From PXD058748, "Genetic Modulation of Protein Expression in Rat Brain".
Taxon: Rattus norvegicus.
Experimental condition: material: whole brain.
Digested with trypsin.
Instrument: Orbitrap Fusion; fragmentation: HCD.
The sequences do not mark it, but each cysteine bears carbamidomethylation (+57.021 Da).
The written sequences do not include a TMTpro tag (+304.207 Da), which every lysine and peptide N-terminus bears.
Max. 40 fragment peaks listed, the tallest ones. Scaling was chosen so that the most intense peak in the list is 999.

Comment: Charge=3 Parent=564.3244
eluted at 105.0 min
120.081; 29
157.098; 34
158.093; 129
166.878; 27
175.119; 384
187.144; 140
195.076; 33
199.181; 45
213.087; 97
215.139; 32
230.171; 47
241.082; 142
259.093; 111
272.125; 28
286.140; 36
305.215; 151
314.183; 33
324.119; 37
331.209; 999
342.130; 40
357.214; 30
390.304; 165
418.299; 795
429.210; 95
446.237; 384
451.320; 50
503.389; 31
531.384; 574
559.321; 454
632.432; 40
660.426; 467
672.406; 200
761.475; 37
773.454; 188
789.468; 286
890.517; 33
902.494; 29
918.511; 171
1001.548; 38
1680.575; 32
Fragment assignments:
- y1 +R, 175.119
- y3 +GV, 331.209
- y4 +D, 446.237
- y5 +I, 559.321
- y6 +L, 672.406
- y7 +T, 773.454
- y8 +E, 902.494
- b1 +L, 418.299
- b2 +L, 531.384
- b3 +E, 660.426
- b4 +E, 789.468
- b5 +E, 918.511
- y1-NH3, 158.093
- y3-NH3, 314.183
- y4-NH3, 429.210
- b6-H2O, 1001.548
- a1, 390.304
- a2, 503.389
- a3, 632.432
- a4, 761.475
- a5, 890.517
- internal GV, 157.098
- internal TL-CO, 187.144
- internal TL, 215.139
- internal EE-H2O, 241.082
- internal EE, 259.093
- internal DGV, 272.125
- internal IDG, 286.140
- whole tag, 305.215
Proposed sequence: LLEEETLIDGVR
Est. probability: 99%
Formula: C68[13C]7H128N16[15N]2O25 | Precursor error: +2.4 ppm | Share of listed intensity explained: 93% | Cleavages seen: 10 of 11 | Residues the ladder does not order: G10-V11